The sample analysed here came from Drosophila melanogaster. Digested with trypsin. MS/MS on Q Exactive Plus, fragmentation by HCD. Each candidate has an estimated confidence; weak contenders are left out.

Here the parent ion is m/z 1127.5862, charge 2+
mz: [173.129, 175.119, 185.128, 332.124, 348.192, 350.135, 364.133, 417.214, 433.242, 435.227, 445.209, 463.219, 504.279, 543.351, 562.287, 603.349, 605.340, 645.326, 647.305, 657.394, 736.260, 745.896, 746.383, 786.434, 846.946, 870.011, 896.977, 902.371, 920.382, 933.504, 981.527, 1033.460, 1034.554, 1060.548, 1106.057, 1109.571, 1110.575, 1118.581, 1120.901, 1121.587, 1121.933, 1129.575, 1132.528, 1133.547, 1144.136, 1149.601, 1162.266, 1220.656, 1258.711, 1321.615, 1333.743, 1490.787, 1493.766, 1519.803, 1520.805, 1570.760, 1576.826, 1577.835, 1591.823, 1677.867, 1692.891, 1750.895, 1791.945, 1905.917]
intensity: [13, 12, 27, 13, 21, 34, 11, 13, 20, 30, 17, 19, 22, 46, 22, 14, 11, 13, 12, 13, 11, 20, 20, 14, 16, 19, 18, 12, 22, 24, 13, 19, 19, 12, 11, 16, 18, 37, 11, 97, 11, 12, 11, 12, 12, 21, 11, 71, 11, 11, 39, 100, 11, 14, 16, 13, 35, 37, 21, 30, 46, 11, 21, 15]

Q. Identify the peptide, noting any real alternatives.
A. EYGIVTTPMLHYFVVAANTK
Confidence: 0.99

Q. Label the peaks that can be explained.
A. 433.242 -> y4 | 504.279 -> y5 +A | 603.349 -> y6 +V | 1149.601 -> y10 | 1490.787 -> y13 +PML | 745.896 -> y13^2 | 1591.823 -> y14 +T | 1692.891 -> y15 +T | 846.946 -> y15^2 | 1791.945 -> y16 +V | 981.527 -> y18^2 +GI | 350.135 -> b3 +EYG | 463.219 -> b4 +I | 562.287 -> b5 +V | 1750.895 -> b15 | 332.124 -> b3-H2O | 445.209 -> b4-H2O | 645.326 -> b6-H2O | 746.383 -> b7-H2O | 435.227 -> a4 | 1118.581 -> precursor-H2O^2